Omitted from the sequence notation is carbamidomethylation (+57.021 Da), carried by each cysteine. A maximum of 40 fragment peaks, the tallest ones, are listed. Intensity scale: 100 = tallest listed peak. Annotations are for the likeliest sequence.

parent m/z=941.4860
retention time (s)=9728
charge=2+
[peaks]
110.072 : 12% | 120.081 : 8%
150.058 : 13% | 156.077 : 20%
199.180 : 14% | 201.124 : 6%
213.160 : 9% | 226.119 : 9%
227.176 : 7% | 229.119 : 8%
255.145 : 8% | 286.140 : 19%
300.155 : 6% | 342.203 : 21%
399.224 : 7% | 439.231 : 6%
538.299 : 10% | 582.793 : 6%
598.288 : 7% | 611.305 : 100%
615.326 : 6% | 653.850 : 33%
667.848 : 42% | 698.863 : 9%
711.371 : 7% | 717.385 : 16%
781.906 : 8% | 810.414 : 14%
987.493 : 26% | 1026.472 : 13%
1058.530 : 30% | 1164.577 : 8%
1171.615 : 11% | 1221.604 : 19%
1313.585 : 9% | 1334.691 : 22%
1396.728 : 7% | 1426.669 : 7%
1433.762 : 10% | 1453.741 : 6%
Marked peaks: 110.072 (H immonium) | 120.081 (F immonium) | 156.077 (y(1)+) | 199.180 (a(2)+) | 227.176 (b(2)+) | 255.145 (y(2)+) | 342.203 (b(3)+) | 615.326 (y(5)+) | 698.863 (y(13)++) | 711.371 (b(7)+) | 987.493 (y(9)+) | 1058.530 (y(10)+) | 1171.615 (y(11)+) | 1396.728 (y(13)+) | 1453.741 (y(14)+)
Best match: IIDSGPQLAGSLDFNVVH (confidence 0.99)
PTMs: none
Elemental formula: C84H132N22O27
Monoisotopic mass: 1880.9632 Da
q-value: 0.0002
Protein match: Family with sequence similarity 91 member A1 (FAM91A1, A0A8V0XT61)
Position in protein: 196-213
Order not fixed by the main ion series: P6-Q7, G10-D13, F14-V16

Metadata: Enzyme used for proteolysis: trypsin. Spectra from Q Exactive, fragmentation method HCD.